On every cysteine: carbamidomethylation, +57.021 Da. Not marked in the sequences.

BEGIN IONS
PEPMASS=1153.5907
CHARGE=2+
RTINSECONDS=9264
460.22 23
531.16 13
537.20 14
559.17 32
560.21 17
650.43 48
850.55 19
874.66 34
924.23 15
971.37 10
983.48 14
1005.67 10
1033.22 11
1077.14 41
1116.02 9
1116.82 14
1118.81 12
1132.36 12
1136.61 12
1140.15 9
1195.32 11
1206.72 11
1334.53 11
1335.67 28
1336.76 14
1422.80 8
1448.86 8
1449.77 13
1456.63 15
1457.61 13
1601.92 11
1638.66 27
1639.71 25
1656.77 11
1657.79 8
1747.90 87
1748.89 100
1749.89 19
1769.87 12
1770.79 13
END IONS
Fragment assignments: y_16+i (1748.89), y_16 (1747.90), y_6 (650.43), y_16²⁺ (874.66), b_5 (559.17), y_12 (1335.67), b_15-H2O (1638.66), b_4 (460.22), y_8 (850.55), b_13 (1456.63), y_17²⁺ (924.23), y_5 (537.20), y_12+i (1336.76), b_13+i (1457.61), a_5 (531.16), b_16+i (1770.79), b_16 (1769.87), b_15 (1656.77), y_11 (1206.72), y_18²⁺ (1005.67), b_9 (971.37), y_13 (1448.86), b_15+i (1657.79)
Leading candidate: (-17.03)-QGQYVPMAIEEQVTVIYAGVK
Estimated probability: 0.99
Modifications: cyclisation to pyroglutamate on the N-terminus
Chemical formula: C105H164N24O32S
Precursor neutral mass: 2305.167 Da

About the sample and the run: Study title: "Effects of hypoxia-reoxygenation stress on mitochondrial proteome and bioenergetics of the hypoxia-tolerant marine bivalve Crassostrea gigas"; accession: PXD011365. The sample under study is from Magallana gigas. Protease: trypsin. The fragments were produced by CID. MS2 resolution: low (0.5 m/z tolerance).